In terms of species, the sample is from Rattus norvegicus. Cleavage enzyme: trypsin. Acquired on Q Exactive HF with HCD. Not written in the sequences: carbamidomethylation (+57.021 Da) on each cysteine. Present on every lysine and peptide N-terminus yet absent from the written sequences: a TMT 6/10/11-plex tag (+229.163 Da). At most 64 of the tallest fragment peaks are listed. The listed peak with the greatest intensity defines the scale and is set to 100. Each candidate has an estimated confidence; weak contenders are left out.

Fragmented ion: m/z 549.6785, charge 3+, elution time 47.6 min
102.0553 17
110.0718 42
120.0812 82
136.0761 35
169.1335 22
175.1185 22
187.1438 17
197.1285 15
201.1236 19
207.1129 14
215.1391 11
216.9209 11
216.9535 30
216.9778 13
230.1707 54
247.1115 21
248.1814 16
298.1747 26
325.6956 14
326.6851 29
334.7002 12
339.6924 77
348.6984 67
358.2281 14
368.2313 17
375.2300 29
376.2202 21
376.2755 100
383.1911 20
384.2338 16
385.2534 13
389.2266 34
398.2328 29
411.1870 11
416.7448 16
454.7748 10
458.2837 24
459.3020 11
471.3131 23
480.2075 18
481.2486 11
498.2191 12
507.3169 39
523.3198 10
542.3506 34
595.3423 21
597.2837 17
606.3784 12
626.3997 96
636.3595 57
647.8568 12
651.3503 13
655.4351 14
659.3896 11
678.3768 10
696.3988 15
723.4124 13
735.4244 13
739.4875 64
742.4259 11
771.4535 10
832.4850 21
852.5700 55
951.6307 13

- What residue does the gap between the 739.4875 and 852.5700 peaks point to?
  Spacing 113.0825 -> leucine or isoleucine (L/I), residue mass 113.0841.

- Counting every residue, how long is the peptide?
  It contains 13 residues.

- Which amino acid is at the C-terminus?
  Arginine (R).

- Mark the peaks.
  y1	175.1185
y3	385.2534
y6	626.3997
y7	739.4875
y8	852.5700
y9	951.6307
b2	458.2837
b3	595.3423
b3^2+	298.1747
b4^2+	348.6984
b5^2+	398.2328
b6^2+	454.7748
y3-17	368.2313
b4-18	678.3768
b4-18^2+	339.6924
b5-18^2+	389.2266
immonium H	110.0718
intact tag	230.1707

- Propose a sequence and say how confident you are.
  IDHTVLLGALPLR
Match confidence: near certain

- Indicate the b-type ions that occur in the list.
  b2, b3, b4, b5 and b6.

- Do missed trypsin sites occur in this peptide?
  Count: 0.